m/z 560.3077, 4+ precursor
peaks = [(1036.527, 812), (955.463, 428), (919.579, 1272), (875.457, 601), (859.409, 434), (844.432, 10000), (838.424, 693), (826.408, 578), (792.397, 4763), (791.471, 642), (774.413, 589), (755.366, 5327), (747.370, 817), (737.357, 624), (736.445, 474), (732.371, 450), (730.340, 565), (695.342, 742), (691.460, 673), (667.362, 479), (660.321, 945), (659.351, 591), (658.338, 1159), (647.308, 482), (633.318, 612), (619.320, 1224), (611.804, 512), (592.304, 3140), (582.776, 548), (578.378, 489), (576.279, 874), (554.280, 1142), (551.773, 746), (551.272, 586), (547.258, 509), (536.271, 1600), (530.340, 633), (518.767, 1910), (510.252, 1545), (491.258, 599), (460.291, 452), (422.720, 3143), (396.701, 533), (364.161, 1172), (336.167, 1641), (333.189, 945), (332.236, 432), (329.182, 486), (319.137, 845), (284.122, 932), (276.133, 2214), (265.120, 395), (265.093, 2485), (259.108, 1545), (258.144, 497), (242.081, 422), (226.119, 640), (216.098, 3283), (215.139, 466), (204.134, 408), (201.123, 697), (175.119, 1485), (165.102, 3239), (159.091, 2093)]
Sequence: KPRPVILDPADPTGNLGHNAR (99%)
Modifications: none; Theoretical neutral mass: 2237.2029 Da; Matched intensity: 16%; From protein: 2'-5'-oligoadenylate synthase 3 (Oas3, Q8VI93); Protein positions: 1084-1104; Measured neutral mass: 2237.202 Da; Order taken from the database: K1-V5, L7-D8, P12-T13, G14-N15, G17-A20
Ion assignments:
y1 +R: 175.119
y5: 554.280
y6 +L: 667.362
y8 +GN: 838.424
y10 +PT: 1036.527
y10²⁺: 518.767
y11²⁺ +D: 576.279
y12²⁺ +A: 611.804
y13²⁺ +P: 660.321
b5: 578.378
b6 +I: 691.460
b8 +LD: 919.579
b8²⁺: 460.291
y10-NH3²⁺: 510.252

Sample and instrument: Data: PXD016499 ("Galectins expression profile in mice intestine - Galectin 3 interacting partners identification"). Sample organism: Mus musculus. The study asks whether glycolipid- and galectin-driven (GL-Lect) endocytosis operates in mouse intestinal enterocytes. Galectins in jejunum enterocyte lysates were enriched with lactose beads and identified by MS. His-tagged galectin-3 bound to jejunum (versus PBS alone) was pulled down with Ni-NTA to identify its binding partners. Experimental condition: strain: C57BL/6; material: jejunum enterocytes. Protease used: trypsin. Peptide fragmentation: HCD.